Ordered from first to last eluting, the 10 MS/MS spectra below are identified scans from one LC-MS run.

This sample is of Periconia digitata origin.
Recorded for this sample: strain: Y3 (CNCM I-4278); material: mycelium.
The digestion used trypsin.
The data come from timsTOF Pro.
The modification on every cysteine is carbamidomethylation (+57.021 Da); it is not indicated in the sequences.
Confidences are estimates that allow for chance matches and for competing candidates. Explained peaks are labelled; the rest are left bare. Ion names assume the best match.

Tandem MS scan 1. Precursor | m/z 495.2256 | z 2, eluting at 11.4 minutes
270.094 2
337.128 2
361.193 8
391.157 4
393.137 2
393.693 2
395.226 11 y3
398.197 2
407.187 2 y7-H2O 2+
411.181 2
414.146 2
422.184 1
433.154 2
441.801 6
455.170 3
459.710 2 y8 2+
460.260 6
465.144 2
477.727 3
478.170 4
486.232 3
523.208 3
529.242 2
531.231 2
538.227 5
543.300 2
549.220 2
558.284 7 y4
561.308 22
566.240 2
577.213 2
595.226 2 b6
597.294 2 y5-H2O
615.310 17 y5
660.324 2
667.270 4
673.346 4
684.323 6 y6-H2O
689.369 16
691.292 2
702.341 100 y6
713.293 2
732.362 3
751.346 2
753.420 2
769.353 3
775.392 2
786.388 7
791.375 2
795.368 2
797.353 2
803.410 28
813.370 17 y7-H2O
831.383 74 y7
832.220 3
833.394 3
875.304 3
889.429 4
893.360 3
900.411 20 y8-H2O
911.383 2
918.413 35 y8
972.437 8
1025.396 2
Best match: ASESGYFTK
Certainty: near certain
Modifications: none
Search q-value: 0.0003
Source protein: 60S ribosomal protein L6 (PDIGIT_LOCUS1943, A0A9W4U5S3)

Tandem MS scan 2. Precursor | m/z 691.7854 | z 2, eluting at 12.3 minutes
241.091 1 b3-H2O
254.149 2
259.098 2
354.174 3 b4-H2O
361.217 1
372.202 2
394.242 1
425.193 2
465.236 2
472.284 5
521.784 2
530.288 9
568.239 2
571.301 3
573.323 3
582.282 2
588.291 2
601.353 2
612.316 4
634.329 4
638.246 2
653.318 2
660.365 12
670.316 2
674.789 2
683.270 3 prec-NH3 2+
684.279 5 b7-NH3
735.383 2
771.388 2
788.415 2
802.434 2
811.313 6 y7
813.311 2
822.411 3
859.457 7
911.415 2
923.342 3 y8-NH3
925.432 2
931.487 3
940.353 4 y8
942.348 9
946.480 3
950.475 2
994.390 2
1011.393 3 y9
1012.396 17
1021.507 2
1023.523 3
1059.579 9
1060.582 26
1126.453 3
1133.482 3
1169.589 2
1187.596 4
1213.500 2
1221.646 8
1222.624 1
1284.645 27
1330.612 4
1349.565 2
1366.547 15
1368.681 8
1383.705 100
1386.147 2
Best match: GNSLAEEDSSMDK
Certainty: very likely
Modifications: none
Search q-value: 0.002
Source protein: FAD-binding FR-type domain-containing protein (PDIGIT_LOCUS2282, A0A9W4U7T9)

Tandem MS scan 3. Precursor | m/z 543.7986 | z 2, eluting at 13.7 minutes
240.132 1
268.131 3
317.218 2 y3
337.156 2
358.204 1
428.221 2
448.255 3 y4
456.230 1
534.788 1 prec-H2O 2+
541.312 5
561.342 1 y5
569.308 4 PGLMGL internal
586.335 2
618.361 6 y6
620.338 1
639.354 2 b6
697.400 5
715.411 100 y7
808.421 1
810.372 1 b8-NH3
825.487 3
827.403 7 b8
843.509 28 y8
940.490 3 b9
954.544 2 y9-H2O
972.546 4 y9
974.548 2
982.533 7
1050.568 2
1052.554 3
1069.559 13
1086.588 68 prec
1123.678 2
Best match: NEKPGLMGLK
Certainty: near certain
Modifications: none
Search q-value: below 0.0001
Source protein: Glutathione peroxidase (PDIGIT_LOCUS5398, A0A9W4XPA6)

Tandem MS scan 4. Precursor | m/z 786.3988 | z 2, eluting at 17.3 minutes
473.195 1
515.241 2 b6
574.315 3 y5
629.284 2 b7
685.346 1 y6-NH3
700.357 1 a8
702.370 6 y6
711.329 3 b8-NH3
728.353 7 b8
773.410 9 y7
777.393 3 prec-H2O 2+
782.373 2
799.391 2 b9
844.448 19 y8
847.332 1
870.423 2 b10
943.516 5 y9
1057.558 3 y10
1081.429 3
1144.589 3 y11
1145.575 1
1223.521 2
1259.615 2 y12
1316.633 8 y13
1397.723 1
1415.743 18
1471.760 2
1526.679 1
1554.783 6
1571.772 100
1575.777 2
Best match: GVVGDSNVAAQQEGLK
Certainty: near certain
Modifications: none
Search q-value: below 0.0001
Source protein: TOG domain-containing protein (PDIGIT_LOCUS3430, A0A9W4U7R2)

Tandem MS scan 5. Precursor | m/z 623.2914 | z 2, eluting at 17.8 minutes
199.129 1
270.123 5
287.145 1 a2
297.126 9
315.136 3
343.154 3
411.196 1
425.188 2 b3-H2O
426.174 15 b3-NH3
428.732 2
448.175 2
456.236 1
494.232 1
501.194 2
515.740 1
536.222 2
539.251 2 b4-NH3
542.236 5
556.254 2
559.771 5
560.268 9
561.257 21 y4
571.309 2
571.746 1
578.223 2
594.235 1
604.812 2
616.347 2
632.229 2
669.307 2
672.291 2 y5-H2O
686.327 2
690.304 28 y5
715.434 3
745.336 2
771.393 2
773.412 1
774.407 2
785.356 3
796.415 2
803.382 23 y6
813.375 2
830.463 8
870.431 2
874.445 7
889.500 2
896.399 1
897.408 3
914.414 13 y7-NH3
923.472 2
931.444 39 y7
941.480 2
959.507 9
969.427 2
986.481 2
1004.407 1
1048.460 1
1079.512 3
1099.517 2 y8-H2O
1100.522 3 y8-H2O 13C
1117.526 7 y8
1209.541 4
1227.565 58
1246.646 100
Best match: QWQLEEEQR
Certainty: near certain
Modifications: none
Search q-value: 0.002
Source protein: Calponin-homology (CH) domain-containing protein (PDIGIT_LOCUS3304, A0A9W4U8E3)

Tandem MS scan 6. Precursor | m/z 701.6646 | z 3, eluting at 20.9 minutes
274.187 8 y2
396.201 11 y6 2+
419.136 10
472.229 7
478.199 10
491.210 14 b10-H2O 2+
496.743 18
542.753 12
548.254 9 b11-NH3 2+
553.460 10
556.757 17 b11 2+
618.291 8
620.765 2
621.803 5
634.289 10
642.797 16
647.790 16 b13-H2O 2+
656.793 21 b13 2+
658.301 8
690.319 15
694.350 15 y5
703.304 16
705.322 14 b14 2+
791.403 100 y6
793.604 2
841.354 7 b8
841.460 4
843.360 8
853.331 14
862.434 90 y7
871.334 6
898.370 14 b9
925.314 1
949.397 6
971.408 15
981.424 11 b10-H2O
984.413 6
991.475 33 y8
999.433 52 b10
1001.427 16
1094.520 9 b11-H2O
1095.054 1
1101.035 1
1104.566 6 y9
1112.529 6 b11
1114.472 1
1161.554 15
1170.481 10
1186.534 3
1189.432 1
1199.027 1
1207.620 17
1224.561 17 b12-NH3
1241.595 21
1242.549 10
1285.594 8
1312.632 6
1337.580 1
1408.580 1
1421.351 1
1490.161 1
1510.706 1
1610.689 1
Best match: KPEDGNEAGTIEAPEQYVR
Certainty: very likely
Modifications: none
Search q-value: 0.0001
Source protein: Uncharacterized protein (PDIGIT_LOCUS2500, A0A9W4XF69)

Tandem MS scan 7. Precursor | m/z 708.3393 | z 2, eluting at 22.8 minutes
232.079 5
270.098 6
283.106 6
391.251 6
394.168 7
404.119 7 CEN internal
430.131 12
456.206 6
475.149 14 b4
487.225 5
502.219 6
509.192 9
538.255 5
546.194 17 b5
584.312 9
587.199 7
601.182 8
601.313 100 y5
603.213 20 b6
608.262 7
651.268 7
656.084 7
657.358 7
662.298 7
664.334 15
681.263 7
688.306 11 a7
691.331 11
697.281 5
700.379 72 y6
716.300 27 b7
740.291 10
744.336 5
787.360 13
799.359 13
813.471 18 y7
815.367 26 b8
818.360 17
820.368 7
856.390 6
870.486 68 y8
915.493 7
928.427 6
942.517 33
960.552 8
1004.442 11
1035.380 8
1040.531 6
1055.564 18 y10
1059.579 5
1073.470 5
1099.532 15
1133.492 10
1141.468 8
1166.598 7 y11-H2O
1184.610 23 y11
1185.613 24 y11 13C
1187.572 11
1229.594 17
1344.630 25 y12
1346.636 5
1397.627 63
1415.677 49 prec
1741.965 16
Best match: ACENAGIVPDEIK
Certainty: near certain
Modifications: only the fixed ones
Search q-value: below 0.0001
Source protein: BHLH domain-containing protein (PDIGIT_LOCUS4162, A0A9W4U7X9)

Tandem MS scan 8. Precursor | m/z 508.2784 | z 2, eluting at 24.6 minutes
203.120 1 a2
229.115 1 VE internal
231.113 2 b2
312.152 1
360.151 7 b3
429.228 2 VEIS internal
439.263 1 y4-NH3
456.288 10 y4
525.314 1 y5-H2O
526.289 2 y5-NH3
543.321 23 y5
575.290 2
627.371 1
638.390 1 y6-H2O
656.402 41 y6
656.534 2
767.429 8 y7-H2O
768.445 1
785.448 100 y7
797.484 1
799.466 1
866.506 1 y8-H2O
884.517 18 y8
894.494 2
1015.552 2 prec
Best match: MVEISPALR
Certainty: near certain
Modifications: none
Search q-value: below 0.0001
Source protein: NADH-ubiquinone oxidoreductase 78 kDa subunit, mitochondrial (PDIGIT_LOCUS3980, A0A9W4XGM6)

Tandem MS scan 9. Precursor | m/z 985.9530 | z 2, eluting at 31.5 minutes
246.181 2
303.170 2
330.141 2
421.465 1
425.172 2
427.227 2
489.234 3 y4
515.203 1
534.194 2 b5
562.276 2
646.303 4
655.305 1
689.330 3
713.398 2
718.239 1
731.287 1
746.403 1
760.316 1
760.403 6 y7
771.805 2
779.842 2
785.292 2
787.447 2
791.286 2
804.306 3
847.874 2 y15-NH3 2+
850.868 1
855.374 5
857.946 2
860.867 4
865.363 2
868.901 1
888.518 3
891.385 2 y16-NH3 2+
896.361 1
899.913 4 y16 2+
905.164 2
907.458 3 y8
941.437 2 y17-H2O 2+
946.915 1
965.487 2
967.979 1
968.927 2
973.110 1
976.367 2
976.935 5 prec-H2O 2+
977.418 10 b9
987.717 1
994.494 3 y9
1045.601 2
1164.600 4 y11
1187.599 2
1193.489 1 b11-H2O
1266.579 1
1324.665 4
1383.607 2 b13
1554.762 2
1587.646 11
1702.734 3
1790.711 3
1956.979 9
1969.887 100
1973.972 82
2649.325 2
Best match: ATSCNLCGLSFATVADQR
Certainty: very likely
Modifications: only the fixed ones
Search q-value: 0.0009
Source protein: VLRF1 domain-containing protein (PDIGIT_LOCUS10048, A0A9W4UKZ5)

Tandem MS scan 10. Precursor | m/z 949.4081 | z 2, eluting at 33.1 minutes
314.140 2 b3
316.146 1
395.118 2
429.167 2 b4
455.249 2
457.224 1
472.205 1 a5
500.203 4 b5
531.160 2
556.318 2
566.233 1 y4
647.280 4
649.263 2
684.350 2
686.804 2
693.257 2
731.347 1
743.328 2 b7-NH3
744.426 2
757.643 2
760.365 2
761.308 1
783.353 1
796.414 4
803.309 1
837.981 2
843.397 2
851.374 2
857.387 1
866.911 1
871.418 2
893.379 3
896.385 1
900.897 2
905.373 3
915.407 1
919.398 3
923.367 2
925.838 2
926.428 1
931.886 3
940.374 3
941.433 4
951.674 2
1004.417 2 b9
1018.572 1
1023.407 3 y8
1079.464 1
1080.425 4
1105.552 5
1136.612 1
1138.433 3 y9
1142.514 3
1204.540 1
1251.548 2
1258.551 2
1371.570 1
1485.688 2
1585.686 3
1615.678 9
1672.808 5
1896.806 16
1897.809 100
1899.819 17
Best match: NQADAFLDEQAEEMMR
Certainty: very likely
Modifications: none
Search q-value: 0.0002
Source protein: PWI domain-containing protein (PDIGIT_LOCUS10801, A0A9W4XXF5)